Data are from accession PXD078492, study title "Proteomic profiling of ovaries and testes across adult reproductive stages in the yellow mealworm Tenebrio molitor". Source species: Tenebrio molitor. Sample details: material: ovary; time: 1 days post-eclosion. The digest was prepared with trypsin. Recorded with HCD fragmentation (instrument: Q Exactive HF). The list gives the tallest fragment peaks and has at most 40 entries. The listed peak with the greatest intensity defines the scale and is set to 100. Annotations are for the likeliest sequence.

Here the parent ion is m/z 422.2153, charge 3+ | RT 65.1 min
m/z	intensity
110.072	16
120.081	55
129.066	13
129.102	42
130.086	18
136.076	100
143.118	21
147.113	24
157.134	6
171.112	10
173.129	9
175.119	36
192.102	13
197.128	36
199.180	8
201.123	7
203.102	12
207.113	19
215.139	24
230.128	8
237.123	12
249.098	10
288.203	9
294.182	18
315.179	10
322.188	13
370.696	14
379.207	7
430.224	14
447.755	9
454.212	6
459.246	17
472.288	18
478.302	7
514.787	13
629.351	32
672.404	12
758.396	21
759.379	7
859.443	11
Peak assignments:
- immonium H, 110.072
- immonium F, 120.081
- immonium Y, 136.076
- GL-CO internal, 143.118
- GL internal, 171.112
- y1, 175.119
- a2, 215.139
- y3^2+, 230.128
- y5^2+, 315.179
- y2, 322.188
- y6-H2O^2+, 370.696
- y7^2+, 430.224
- y3, 459.246
- y5, 629.351
- y6, 758.396
- y7, 859.443
Interpretation: EIYTEGLHFR, 99%
Mods: none | Chemical formula: C58H85N15O17 | Calculated monoisotopic mass: 1263.6248 Da | Intensity explained: 55% | Backbone bonds with an ion: 6 of 9 | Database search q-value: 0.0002 | Taxon: Tenebrio molitor | Observed mass: 1263.624 Da | Residues the ladder does not order: E1-Y3, G6-L7